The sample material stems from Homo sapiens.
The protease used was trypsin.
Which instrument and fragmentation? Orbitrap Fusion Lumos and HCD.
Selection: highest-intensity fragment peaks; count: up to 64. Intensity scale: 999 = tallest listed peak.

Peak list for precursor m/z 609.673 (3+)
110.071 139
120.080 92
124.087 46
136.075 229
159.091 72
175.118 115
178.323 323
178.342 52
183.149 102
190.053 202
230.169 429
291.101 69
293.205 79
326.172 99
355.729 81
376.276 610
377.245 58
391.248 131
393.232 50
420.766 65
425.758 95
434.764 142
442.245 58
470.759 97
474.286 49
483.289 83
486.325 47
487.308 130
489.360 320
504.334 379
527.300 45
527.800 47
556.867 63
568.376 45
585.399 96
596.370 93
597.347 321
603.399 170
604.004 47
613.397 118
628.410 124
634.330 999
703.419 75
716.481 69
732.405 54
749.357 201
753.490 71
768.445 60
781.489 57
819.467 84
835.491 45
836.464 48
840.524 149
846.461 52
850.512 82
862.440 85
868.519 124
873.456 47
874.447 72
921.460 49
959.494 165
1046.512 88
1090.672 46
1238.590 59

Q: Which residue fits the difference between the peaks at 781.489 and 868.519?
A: The spacing comes out at 87.030. That corresponds to serine (S), residue mass 87.032.

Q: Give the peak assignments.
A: 175.118: y1 +R, 634.330: y5, 749.357: y6 +D, 862.440: y7 +I, 959.494: y8 +P, 613.397: b4, 355.729: b5++ +P, 781.489: b6 +A, 391.248: b6++, 868.519: b7 +S, 434.764: b7++, 483.289: b8++ +P, 597.347: b10++ +ID, 596.370: b4-NH3, 850.512: b7-H2O, 425.758: b7-H2O++, 474.286: b8-H2O++, 585.399: a4, 753.490: a6, 840.524: a7, 604.004: precursor-NH3+++, 326.172: int(PID), 120.080: immonium F, 230.169: whole tag

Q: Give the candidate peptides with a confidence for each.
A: [+229.1629]-RGGIPASPIDPFQSR
Reliability: 99%

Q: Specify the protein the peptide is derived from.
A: E3 ubiquitin-protein ligase TRIM47 (TRIM47, Q96LD4), residues 582 to 596.

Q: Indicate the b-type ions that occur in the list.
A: b4, b5, b6, b7, b8 and b10.